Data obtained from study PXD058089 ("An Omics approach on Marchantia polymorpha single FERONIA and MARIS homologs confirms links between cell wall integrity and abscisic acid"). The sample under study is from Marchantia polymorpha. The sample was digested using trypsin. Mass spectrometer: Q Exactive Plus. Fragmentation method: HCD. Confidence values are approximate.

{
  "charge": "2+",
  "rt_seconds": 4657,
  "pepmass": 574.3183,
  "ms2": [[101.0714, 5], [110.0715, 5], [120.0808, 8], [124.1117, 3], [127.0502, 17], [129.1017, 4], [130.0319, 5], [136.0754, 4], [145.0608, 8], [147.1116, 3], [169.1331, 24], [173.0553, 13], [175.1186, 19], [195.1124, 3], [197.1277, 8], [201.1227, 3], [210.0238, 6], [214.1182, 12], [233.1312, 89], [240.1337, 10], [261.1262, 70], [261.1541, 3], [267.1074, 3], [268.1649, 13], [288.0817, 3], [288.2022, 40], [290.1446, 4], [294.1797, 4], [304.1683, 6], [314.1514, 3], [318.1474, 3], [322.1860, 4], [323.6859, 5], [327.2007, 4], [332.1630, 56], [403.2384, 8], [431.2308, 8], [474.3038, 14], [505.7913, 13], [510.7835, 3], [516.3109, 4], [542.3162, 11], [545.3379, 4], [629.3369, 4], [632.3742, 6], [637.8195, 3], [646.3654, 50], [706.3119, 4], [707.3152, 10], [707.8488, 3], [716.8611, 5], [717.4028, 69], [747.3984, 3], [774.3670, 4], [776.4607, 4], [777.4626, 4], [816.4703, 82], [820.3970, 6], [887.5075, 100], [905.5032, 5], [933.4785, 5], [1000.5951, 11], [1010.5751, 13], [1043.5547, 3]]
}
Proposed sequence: M[+15.9949]LAVAPNLFR [99%]
Modifications: oxidation on M1 | Formula: C52H86N14O13S | Calculated mass: 1146.6220 Da | Precursor error: +0.1 ppm | Species: Marchantia polymorpha | Measured neutral mass: 1146.622 Da | Order not shown by the fragments: P6-L8
Assigned peaks: y1 175.1186; y2 322.1860; y5 646.3654; y5^2+ 323.6859; y6 717.4028; y7 816.4703; y8 887.5075; y9 1000.5951; b2 261.1262; b3 332.1630; b4 431.2308; y5-NH3 629.3369; b2-CH4SO 197.1277; b3-CH4SO 268.1649; b3-H2O 314.1514; a2 233.1312; a3 304.1683; a4 403.2384; parent-CH4SO^2+ 542.3162; Imm-F 120.0808